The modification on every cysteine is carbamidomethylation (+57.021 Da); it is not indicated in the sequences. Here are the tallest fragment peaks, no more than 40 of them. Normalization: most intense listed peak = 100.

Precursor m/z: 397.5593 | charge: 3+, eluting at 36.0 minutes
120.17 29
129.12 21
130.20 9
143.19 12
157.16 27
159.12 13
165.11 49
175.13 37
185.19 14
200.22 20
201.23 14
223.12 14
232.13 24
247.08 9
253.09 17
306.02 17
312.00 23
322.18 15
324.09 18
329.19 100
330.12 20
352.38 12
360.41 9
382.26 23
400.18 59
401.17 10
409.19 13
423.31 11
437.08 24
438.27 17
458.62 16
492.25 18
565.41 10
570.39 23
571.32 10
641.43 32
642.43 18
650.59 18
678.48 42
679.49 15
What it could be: {"LADHLAGIAPGR": "99%"}
Mods: none | Chemical formula: C52H87N17O15 | Mass error: -0.6 ppm | Cleavages seen: 9 of 11 | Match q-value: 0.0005
Matched peaks:
ion	m/z
y3	329.19
y4	400.18
y3 2+	165.11
b7	678.48
y1	175.13
y7	641.43
a2 or y1-H2O	157.16
y2	232.13
b4	437.08
y6	570.39
y4-H2O	382.26
b7 13C	679.49
b2	185.19
y4 13C	401.17
y6 13C	571.32

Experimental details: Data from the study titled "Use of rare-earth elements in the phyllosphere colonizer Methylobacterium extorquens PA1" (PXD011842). Origin (species): Methylorubrum extorquens PA1. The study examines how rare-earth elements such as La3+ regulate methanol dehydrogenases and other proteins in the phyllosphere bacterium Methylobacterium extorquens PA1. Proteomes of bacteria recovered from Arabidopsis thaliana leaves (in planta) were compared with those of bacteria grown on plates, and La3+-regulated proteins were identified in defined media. Sample conditions: strain: PA1; material: bacterial cells; setting: in planta (Arabidopsis thaliana phyllosphere). Proteins were subjected to digestion with trypsin. Setup: Orbitrap Fusion, HCD. The fragment scans are low resolution (about ±0.5 m/z).